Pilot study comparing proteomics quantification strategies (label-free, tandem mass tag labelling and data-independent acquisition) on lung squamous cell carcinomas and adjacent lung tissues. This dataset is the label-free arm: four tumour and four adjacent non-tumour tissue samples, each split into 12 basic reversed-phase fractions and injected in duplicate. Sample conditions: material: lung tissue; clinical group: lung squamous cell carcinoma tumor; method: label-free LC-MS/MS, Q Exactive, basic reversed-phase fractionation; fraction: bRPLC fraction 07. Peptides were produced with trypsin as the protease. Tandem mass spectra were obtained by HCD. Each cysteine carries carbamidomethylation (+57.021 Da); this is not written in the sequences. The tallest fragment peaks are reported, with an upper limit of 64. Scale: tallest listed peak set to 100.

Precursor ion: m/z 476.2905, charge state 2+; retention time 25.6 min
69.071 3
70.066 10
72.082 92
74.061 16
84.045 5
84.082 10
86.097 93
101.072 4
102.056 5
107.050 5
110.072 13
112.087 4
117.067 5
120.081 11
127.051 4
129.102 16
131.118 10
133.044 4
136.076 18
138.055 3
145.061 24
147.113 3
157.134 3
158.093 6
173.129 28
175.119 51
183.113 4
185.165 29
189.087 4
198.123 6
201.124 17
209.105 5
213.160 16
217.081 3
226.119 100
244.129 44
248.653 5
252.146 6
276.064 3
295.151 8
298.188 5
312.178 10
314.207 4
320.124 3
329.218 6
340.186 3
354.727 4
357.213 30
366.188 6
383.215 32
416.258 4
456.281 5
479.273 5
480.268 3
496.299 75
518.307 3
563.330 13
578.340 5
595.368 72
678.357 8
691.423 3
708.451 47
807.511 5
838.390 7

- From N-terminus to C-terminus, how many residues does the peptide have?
  It has 8 residues.

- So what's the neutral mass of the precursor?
  Take the m/z, subtract 1.00728, multiply what remains by 2, and you get 950.566 Da.

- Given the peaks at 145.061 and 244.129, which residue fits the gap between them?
  Subtraction gives 99.068, which matches the residue mass of valine (V) (99.068).

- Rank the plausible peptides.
  [Carbamyl]-TVLVIAHR
Match probability: 0.99

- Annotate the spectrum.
  72.082,Imm-V
74.061,Imm-T
86.097,Imm-L/I
110.072,Imm-H
112.087,Imm-R-NH3
117.067,a1
145.061,b1
158.093,y1-NH3
175.119,y1
185.165,internal-VL-CO
209.105,internal-AH
213.160,internal-VL
226.119,b2-H2O
244.129,b2
248.653,y4++
295.151,y2-NH3
298.188,y5++
312.178,y2
329.218,a3
354.727,y6++
357.213,b3
366.188,y3-NH3
383.215,y3
456.281,b4
479.273,y4-NH3
496.299,y4
578.340,y5-NH3
595.368,y5
691.423,y6-NH3
708.451,y6